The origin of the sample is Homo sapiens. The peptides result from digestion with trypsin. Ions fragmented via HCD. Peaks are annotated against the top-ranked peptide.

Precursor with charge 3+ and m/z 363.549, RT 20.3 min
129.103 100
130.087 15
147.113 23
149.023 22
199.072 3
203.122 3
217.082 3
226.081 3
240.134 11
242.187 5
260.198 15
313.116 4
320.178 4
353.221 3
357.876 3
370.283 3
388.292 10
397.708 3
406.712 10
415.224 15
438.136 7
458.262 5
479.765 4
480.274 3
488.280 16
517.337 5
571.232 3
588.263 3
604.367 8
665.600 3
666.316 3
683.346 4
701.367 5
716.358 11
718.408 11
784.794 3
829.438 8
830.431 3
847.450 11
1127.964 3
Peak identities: 147.11 [y1 +K]; 260.20 [y2 +I]; 388.29 [y3 +K]; 517.34 [y4 +E]; 604.37 [y5 +S]; 718.41 [y6 +N]; 847.45 [y7 +E]; 488.28 [y8++ +K]; 242.19 [b2 +IK]; 829.44 [b7]; 415.22 [b7++]; 129.10 [y1-H2O]; 130.09 [y1-NH3]; 370.28 [y3-H2O]; 830.43 [y7-NH3]; 479.77 [y8-NH3++]; 353.22 [b3-H2O]; 683.35 [b6-H2O]; 406.71 [b7-NH3++]; 357.88 [p-NH3+++]; 199.07 [int. SE-H2O]; 217.08 [int. SE]; 458.26 [int. SEKI]
Match: IKENSEKIK (confidence 99%)
Modified residues: none | From protein: 26S proteasome regulatory subunit 6A (PSMC3, P17980) | Location: 73-81 | Protein's organism: Homo sapiens | Neutral mass: 1087.625 Da | Order not shown by the fragments: none